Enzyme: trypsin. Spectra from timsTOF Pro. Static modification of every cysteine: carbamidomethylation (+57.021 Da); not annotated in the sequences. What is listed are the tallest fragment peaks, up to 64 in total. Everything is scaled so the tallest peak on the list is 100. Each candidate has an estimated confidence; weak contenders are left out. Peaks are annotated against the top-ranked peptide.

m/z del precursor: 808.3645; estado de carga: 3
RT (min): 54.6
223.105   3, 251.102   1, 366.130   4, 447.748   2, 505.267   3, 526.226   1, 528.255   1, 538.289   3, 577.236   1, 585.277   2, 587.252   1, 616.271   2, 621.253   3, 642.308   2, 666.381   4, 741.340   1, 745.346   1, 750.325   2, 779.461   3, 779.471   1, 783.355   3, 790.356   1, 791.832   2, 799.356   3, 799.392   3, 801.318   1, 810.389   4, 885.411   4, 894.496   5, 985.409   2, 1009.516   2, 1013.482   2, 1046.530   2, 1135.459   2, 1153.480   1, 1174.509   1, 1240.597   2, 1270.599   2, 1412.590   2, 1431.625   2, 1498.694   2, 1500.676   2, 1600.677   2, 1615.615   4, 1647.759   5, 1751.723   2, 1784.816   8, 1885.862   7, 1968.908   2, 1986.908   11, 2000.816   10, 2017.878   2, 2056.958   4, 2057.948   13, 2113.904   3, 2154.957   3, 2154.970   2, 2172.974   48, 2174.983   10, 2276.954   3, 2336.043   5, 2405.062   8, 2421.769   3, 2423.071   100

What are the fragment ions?
y4 = 538.29; y5 = 666.38; y6 = 779.46; y7 = 894.50; y7++ = 447.75; y8 = 1009.52; y8++ = 505.27; y9++ = 585.28; y10 = 1270.60; y12 = 1500.68; y13 = 1647.76; y14 = 1784.82; y15 = 1885.86; y16 = 1986.91; y17 = 2057.95; y18 = 2172.97; y19 = 2336.04; b2 = 251.10; b3 = 366.13; b10 = 1153.48; b10++ = 577.24; b17 = 2000.82; b18 = 2113.90; b19 = 2276.95; y16-H2O = 1968.91; y18-H2O = 2154.97; b6-H2O = 621.25; b10-H2O = 1135.46; a2 = 223.11; prec = 2423.07

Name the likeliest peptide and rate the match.
1. SYDATTHFETTCDDIKDIYK, 0.99

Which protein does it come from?
Rab GDP dissociation inhibitor (LOC113047815, A0A6P6K121, Carassius auratus), residues 403 to 422 (shared; other genes: 15).

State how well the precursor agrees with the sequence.
Taking 808.3618 as the calculated m/z, the error equals +3.4 ppm.

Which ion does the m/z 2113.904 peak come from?
At m/z 2113.904: b18, corresponding to the first 18 residues (SYDATTHFETTCDDIKDI), charge 1+.